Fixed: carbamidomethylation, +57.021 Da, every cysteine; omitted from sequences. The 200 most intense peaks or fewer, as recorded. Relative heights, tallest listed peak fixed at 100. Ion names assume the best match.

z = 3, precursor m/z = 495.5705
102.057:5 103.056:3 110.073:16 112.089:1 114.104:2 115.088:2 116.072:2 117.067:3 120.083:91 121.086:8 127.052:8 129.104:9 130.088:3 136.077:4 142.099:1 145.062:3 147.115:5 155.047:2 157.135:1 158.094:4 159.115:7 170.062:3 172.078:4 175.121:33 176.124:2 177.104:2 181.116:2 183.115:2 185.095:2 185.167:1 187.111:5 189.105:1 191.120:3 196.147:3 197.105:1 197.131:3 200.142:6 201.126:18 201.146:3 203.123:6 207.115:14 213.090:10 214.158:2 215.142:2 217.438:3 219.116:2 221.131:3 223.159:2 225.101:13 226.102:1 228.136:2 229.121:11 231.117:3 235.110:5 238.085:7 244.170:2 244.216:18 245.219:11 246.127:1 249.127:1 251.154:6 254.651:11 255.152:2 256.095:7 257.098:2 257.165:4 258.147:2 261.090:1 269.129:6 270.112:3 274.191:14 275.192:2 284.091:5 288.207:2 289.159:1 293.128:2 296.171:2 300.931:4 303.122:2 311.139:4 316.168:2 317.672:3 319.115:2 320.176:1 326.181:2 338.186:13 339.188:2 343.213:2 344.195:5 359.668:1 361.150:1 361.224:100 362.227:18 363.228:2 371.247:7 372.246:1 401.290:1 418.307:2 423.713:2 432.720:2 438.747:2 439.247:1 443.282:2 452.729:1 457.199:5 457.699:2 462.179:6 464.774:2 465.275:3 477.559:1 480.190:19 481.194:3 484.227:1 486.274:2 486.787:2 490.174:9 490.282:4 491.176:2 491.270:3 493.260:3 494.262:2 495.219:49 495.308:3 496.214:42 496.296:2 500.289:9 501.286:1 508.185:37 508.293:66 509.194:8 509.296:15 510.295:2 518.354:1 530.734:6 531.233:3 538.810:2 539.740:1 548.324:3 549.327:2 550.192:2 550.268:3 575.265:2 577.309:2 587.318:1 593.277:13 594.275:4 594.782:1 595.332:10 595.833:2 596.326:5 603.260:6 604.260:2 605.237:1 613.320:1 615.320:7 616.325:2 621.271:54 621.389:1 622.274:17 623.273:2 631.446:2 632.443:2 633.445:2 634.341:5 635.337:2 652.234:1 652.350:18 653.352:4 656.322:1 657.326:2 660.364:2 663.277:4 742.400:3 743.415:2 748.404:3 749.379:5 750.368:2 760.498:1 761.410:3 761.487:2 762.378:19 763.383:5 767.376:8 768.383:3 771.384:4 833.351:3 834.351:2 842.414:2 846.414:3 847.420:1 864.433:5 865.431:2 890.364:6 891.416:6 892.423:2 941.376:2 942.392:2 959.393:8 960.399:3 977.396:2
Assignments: 175.121 y1, 274.191 y2, 361.224 y3, 181.116 y3(2+), 508.293 y4, 254.651 y4(2+), 595.332 y5, 652.350 y6, 767.376 y7, 864.433 y8, 432.720 y8(2+), 155.047 b2, 284.091 b3, 508.185 b5, 621.271 b6, 311.139 b6(2+), 359.668 b7(2+), 833.351 b8, 158.094 y1-NH3, 257.165 y2-NH3, 343.213 y3-H2O, 344.195 y3-NH3, 490.282 y4-H2O, 491.270 y4-NH3, 289.159 y5-H2O(2+), 634.341 y6-H2O, 317.672 y6-H2O(2+), 846.414 y8-H2O, 423.713 y8-H2O(2+), 490.174 b5-H2O, 603.260 b6-H2O, 959.393 b10-H2O, 127.052 a2, 256.095 a3, 480.190 a5, 593.277 a6, 117.067 internal GS-CO, 145.062 internal GS, 159.115 internal SV-CO, 185.095 internal PD-CO, 187.111 internal SV, 197.105 internal SH-CO, 207.115 internal SF-CO, 213.090 internal PD, 223.159 internal HL-CO, 225.101 internal SH, 235.110 internal SF, 251.154 internal HL, 270.112 internal PDG, 320.176 internal SHL-H2O, 338.186 internal SHL, 102.057 imm(E), 110.073 imm(H), 112.089 imm(R-NH3), 120.083 imm(F), 121.086 imm(F) M+1, 176.124 y1 M+1, 226.102 internal SH M+1, 255.152 y4(2+) M+1, 257.098 a3 M+1, 275.192 y2 M+1, 339.188 internal SHL M+1, 362.227 y3 M+1, 363.228 y3 M+2, 481.194 a5 M+1, 491.176 b5-H2O M+1, 509.296 y4 M+1, 594.275 a6 M+1, 604.260 b6-H2O M+1, 622.274 b6 M+1, 623.273 b6 M+2, 653.352 y6 M+1, 768.383 y7 M+1, 834.351 b8 M+1, 847.420 y8-H2O M+1, 865.431 y8 M+1, 960.399 b10-H2O M+1
Top hit: N[Ammonia-loss]GESHLPDGSFSVR 70%

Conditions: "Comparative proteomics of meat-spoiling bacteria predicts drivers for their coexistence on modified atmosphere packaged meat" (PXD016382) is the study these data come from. Sample details: material: bacterial cells; medium: meat simulation medium; time: exponential growth phase. Protease used: trypsin. Mass spectrometer: Q Exactive HF-X. Fragmentation method: HCD.